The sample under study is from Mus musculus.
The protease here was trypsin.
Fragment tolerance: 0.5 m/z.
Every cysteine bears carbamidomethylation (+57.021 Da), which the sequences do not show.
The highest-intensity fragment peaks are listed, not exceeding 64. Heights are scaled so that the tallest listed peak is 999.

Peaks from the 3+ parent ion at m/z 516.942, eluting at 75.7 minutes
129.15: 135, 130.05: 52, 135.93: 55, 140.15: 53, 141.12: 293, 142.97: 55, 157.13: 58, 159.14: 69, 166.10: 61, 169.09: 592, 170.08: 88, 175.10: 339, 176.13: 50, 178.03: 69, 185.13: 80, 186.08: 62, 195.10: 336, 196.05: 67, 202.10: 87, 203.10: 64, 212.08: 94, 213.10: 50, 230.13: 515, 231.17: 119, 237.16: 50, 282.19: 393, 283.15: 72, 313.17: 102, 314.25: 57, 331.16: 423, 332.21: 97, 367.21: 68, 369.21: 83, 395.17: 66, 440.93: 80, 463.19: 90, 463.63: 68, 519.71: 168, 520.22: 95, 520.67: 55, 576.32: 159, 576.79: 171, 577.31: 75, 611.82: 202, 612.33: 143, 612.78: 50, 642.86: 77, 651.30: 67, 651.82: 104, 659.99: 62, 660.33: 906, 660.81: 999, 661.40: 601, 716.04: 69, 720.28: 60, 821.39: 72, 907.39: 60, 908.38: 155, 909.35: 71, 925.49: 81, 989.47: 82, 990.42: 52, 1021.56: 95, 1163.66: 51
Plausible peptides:
1) TQPALLSTFSGDRR - 0.99
Chemical formula: C66H109N21O22
Theoretical neutral mass: 1547.8056 Da
Matched intensity: 42%
Bond coverage: 8 of 13
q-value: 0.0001
Source protein: Phosphatidylinositol-glycan-specific phospholipase D (Gpld1, O70362)
Order taken from the database: T1-Q2, S7-T8, F9-D12
Explained peaks: 157.13: y1-H2O; 166.10: y2^2; 175.10: y1; 202.10: a2; 212.08: b2-H2O; 230.13: b2; 313.17: y2-H2O; 331.16: y2; 369.21: y6^2; 440.93: y12^3; 463.19: y8^2; 519.71: y9^2; 576.79: y10^2; 611.82: y11^2; 651.82: y12-NH3^2 or y12-H2O^2; 660.81: y12^2; 720.28: y6-NH3; 821.39: y7-NH3; 907.39: y8-H2O; 908.38: y8-NH3; 909.35: y8-NH3+i; 925.49: y8; 1021.56: y9-NH3